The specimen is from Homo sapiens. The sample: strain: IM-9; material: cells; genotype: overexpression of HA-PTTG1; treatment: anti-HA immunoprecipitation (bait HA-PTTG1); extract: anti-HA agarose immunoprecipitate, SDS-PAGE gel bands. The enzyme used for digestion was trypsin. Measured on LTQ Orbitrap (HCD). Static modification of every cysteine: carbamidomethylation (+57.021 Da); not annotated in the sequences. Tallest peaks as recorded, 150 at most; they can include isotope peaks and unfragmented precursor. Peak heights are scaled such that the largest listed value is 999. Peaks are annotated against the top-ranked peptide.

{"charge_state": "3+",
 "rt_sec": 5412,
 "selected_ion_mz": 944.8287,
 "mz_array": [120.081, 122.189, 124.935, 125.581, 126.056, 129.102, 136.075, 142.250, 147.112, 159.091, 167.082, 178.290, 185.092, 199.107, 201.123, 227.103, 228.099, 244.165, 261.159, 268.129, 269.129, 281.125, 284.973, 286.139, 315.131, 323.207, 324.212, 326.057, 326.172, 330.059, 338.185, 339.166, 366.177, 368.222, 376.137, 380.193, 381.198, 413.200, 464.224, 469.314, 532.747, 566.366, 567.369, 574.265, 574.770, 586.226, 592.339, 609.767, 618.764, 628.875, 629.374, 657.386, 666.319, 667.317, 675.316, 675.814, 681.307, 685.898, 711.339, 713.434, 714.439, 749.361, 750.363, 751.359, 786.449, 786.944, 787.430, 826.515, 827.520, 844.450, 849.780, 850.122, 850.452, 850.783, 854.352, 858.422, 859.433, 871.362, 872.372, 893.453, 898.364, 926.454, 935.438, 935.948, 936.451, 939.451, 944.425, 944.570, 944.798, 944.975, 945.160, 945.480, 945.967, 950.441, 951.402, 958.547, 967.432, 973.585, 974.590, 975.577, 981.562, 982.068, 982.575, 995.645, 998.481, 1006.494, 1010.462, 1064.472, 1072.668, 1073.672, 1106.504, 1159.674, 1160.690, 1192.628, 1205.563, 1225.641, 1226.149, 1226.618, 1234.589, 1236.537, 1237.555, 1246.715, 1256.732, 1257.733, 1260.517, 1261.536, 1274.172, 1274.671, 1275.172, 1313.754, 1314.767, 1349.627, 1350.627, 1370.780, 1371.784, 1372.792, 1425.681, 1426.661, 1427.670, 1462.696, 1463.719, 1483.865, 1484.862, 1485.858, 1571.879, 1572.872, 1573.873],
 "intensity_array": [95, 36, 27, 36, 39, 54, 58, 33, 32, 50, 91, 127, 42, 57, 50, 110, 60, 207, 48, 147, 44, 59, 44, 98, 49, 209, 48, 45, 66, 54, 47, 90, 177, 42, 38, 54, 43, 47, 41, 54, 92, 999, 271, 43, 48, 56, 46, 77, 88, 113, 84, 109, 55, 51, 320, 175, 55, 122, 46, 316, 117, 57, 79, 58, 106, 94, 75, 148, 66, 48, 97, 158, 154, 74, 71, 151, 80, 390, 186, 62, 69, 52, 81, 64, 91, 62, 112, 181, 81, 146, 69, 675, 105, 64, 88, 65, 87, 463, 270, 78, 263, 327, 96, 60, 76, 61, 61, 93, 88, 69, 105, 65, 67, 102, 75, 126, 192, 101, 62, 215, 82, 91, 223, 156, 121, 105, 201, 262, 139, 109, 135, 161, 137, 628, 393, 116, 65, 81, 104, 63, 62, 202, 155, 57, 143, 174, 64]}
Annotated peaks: 147.112 y1+ +K; 244.165 y2+ +P; 469.314 y4+ +PK; 566.366 y5+ +P; 713.434 y6+ +F; 826.515 y7+ +I; 973.585 y8+ +F; 1072.668 y9+ +V; 1159.674 y10+ +S; 1256.732 y11+ +P; 628.875 y11++; 1313.754 y12+ +G; 657.386 y12++; 1370.780 y13+ +G; 685.898 y13++; 1483.865 y14+ +L; 981.562 y19++; 1225.641 y24++; 1274.172 y25++ +P; 849.780 y25+++; 185.092 b2+ +PS; 286.139 b3+ +T; 711.339 b8+; 871.362 b9+ +C; 1236.537 b13+; 1349.627 b14+ +I; 1462.696 b15+ +L; 129.102 y1-H2O+; 167.082 b2-H2O+; 268.129 b3-H2O+; 199.107 internal TP; 261.159 internal FI; 323.207 internal PPK; 339.166 internal PPGS; 366.177 internal PPGN; 586.226 internal PPGSSC; 120.081 imm. F; 324.212 internal PPK 13C; 567.369 y5+ 13C; 629.374 y11++ 13C; 714.439 y6+ 13C; 827.520 y7+ 13C; 850.122 y25+++ 13C; 850.452 y25+++ 13C2; 850.783 y25+++ 13C3; 872.372 b9+ 13C; 974.590 y8+ 13C; 982.068 y19++ 13C; 982.575 y19++ 13C2; 1073.672 y9+ 13C; 1226.149 y24++ 13C; 1257.733 y11+ 13C; 1274.671 y25++ 13C; 1275.172 y25++ 13C2; 1314.767 y12+ 13C; 1350.627 b14+ 13C; 1371.784 y13+ 13C; 1372.792 y13+ 13C2; 1484.862 y14+ 13C; 1485.858 y14+ 13C2
ID: PSTPPGSSCPPGNILGGPSVFIFPPKPK
Probability correct: 99%
Theoretical neutral mass: 2831.4680 Da
Error: -1.3 ppm
Share of listed intensity explained: 58%
Precursor neutral mass: 2831.464 Da
Order taken from the database: P1-S2, P5-S8, P10-N13, P25-K26